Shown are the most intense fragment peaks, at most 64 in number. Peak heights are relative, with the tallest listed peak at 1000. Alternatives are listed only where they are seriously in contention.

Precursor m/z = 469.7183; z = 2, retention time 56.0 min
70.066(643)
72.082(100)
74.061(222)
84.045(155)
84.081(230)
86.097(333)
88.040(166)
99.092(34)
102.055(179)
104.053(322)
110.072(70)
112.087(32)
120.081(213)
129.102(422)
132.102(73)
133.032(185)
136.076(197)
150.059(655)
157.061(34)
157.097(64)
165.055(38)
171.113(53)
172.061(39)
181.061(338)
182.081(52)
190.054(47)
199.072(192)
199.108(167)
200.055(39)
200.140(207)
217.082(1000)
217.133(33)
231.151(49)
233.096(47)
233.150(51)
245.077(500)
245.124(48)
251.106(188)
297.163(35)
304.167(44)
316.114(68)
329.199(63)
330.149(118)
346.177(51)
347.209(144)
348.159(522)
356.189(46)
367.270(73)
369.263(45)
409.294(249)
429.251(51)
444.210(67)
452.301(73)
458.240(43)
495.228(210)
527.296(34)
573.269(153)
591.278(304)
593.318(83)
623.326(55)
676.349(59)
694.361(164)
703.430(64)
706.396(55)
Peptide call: DEAKFPTM (very high)
Monoisotopic mass: 937.4215 Da
Error: +0.6 ppm
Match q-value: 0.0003
Neutral mass: 937.422 Da
Stretches of unproven order: D1-E2
What each peak is: imm P 70.066 | imm T 74.061 | imm E-H2O 84.045 | imm K-NH3 84.081 | a1 88.040 | imm E 102.055 | imm M 104.053 | imm F 120.081 | y1 150.059 | int(PT-CO) 171.113 | int(PT) 199.108 | int(AK) 200.140 | a2 217.082 | y2-H2O 233.096 | b2 245.077 | y2 251.106 | b3 316.114 | y3-H2O 330.149 | int(FPT) 346.177 | int(AKF) 347.209 | y3 348.159 | b4 444.210 | y4 495.228 | b5-H2O 573.269 | b5 591.278 | y5 623.326 | y6-H2O 676.349 | y6 694.361

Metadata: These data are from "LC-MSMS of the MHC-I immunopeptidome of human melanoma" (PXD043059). organism=Homo sapiens. Experimental condition: extract: MHC class I immunoprecipitated peptides. No digest: the peptides were measured without adding a protease. The instrument in this experiment was orbitrap.